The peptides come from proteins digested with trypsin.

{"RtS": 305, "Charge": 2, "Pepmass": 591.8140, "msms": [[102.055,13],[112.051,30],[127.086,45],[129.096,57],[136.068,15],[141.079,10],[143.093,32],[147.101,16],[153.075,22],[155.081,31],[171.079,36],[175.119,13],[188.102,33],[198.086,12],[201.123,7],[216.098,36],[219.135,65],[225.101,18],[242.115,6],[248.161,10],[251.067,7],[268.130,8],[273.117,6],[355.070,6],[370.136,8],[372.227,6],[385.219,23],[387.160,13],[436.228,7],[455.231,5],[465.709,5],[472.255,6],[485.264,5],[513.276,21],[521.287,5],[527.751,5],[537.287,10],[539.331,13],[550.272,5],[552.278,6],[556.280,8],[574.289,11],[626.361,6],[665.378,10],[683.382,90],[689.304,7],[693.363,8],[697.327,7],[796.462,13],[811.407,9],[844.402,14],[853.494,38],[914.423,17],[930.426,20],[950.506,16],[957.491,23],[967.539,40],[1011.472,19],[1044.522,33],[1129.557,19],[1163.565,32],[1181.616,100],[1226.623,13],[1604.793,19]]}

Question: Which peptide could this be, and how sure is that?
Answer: NTNGIGIQHTK, confident, 99%

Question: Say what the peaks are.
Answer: 683.382 is y6+, 967.539 is y9+, 853.494 is y8+, 216.098 is b2+, 188.102 is a2+, 385.219 is y3+, 513.276 is y4+, 950.506 is y9-NH3+, 796.462 is y7+, 387.160 is b4+, 198.086 is b2-H2O+, 248.161 is y2+, 665.378 is y6-H2O+, 370.136 is b4-NH3+, 436.228 is internal GIQH, 626.361 is y5+, 273.117 is internal TNG

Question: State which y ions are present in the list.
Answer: y2, y3, y4, y5, y6, y7, y8 and y9.

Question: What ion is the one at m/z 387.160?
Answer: mz=387.160; ion=b4+; description=the first 4 residues (NTNG), charge 1+